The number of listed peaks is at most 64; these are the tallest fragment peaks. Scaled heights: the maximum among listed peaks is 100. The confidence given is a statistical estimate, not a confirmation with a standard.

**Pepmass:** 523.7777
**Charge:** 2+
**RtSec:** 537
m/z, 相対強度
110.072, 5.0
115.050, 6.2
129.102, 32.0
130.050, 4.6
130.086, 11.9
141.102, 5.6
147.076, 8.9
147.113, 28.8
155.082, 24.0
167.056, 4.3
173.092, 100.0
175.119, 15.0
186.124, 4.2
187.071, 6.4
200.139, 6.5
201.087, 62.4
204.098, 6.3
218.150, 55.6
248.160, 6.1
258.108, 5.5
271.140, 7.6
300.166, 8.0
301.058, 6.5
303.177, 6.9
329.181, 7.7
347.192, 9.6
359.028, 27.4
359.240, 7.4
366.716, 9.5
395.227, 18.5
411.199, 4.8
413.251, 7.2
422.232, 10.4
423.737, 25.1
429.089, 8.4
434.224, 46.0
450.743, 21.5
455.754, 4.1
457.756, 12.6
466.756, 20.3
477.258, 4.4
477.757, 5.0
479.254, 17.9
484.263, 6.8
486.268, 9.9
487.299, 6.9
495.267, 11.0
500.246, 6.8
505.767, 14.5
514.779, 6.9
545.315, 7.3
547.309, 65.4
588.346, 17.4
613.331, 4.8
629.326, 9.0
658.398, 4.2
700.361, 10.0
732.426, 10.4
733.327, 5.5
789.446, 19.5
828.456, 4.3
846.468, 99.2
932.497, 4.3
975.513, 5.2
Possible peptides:
1. AEGK[+114.0429]LSEAK (very strong)
Share of listed intensity explained: 65% | Bonds covered: 8 of 8 | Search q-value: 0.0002 | From protein: Actin filament-coating protein tropomyosin (A0A0F7SF62) | Residues: 60-68 | Observed mass: 1045.541 Da | Order not shown by the fragments: none
Fragment matches: 147.113 = y1+ +K; 218.150 = y2+ +A; 347.192 = y3+ +E; 434.224 = y4+ +S; 547.309 = y5+ +L; 789.446 = y6+ +K[+114.0429]; 395.227 = y6++; 846.468 = y7+ +G; 423.737 = y7++; 975.513 = y8+ +E; 201.087 = b2+ +AE; 258.108 = b3+ +G; 500.246 = b4+ +K[+114.0429]; 613.331 = b5+ +L; 700.361 = b6+ +S; 129.102 = y1-H2O+; 130.086 = y1-NH3+; 200.139 = y2-H2O+; 329.181 = y3-H2O+; 828.456 = y7-H2O+; 479.254 = y8-H2O++; 173.092 = a2+; 187.071 = int EG; 300.166 = int GK[+114.0429]; 413.251 = int GK[+114.0429]L

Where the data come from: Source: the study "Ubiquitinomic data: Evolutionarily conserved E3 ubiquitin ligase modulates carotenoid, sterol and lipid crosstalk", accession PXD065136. Sampled organism(s): Phaffia rhodozyma. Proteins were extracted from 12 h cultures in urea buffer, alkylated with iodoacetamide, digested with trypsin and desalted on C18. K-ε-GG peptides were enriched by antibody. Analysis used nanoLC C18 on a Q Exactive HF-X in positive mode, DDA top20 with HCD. Sample conditions: strain: CBS 6938; genotype: wild type; material: cells; time: 12 h culture; extract: K-ε-GG ubiquitin remnant peptide enrichment. The digestion used trypsin. Acquisition: HCD on Q Exactive HF-X.